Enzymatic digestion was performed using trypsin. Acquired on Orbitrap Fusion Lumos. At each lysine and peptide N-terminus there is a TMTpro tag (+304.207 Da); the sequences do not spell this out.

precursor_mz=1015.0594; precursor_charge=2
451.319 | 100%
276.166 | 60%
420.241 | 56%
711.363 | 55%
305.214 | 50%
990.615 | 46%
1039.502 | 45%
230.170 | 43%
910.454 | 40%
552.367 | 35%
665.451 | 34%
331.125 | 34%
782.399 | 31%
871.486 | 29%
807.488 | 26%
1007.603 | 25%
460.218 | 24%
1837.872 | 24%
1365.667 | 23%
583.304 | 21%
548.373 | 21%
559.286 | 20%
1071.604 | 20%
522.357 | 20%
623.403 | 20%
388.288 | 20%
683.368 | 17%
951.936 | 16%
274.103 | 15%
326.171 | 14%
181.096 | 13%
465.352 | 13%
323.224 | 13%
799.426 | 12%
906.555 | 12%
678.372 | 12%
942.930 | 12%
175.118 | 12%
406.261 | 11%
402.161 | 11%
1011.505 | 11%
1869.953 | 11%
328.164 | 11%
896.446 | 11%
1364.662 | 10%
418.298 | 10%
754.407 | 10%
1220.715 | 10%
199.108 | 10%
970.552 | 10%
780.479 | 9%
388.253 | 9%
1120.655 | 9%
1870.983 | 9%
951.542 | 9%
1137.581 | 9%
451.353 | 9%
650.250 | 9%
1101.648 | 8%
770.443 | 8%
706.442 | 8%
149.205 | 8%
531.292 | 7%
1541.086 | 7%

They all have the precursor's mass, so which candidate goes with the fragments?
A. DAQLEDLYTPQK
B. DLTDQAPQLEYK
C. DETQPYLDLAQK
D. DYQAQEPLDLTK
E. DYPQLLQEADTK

Result: D, DYQAQEPLDLTK. b and y ions matched to peaks: 2 for A, 2 for B, 2 for C, 12 for D and 4 for E.

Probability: 0.99
Peak assignments:
  305.214 tag ion
  326.171 internal-PLD
  328.164 internal-QAQ
  420.241 b1
  451.319 y1
  552.367 y2
  583.304 b2
  665.451 y3
  683.368 a3
  711.363 b3
  754.407 a4
  780.479 y4
  782.399 b4
  910.454 b5
  990.615 y6
  1011.505 a6
  1039.502 b6
  1101.648 y7-H2O
  1364.662 b9